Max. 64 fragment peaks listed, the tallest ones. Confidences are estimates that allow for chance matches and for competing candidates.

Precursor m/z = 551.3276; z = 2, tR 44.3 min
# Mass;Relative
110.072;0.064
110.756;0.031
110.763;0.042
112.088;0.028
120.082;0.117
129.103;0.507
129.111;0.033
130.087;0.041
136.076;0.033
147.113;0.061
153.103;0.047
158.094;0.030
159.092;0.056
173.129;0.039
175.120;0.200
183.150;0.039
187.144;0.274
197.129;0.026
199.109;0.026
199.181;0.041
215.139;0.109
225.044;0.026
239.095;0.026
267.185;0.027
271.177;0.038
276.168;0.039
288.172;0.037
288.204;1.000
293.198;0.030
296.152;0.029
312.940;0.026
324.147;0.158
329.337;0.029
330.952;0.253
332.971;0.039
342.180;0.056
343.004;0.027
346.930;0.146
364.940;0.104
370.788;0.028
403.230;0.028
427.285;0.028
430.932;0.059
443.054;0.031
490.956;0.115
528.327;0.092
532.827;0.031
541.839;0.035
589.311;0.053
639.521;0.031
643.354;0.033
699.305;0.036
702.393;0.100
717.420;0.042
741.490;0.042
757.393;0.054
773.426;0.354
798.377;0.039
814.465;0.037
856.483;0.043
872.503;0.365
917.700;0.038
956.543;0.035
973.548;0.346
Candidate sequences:
- KTVALWDLR (confidence 99%)
Mods: none; Elemental formula: C51H84N14O13; Monoisotopic mass: 1100.6342 Da; Mass error: +5.8 ppm; Backbone bonds with an ion: 8 of 8; Measured neutral mass: 1100.641 Da
Explained peaks:
  112.088 imm R-NH3
  158.094 y1-NH3+
  159.092 imm W
  175.120 y1+
  271.177 y2-NH3+
  288.204 y2+
  403.230 y3+
  589.311 y4+
  702.393 y5+
  773.426 y6+
  872.503 y7+
  973.548 y8+

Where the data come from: The sample is from Homo sapiens. These are HCD spectra.